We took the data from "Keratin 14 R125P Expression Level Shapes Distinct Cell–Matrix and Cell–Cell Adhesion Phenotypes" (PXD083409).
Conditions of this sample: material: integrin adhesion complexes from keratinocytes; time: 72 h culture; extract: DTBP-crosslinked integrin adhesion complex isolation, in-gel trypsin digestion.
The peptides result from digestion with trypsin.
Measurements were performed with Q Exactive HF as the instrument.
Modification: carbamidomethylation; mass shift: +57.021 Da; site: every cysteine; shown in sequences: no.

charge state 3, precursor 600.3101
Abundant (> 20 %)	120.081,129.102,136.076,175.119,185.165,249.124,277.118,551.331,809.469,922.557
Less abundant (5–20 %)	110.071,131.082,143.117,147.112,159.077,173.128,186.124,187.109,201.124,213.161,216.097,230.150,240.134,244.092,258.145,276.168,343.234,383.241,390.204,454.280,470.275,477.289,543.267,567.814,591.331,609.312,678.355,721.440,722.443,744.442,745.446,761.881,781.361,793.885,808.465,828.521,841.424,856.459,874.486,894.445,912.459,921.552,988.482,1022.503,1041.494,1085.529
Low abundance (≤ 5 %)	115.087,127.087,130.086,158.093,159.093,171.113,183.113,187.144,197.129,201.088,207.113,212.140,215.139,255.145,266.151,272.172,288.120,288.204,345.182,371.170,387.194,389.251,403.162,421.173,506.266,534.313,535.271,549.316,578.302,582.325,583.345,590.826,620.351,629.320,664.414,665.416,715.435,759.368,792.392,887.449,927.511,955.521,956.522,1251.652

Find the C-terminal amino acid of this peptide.
R = arginine.

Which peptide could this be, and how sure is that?
* LVTSM(ox)TKQLGDFWTR: 99%

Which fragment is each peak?
imm. F	120.081
y1-NH3	158.093
imm. W	159.093
y1	175.119
a2	185.165
b2	213.161
y2	276.168
y4	609.312
y13-CH4SO^2	761.881
y6	781.361
y13^2	793.885
y7	894.445
y8	1022.503
y10	1251.652

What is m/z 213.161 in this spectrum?
The ion b2 accounts for m/z 213.161: the first 2 residues (LV), charge 1+.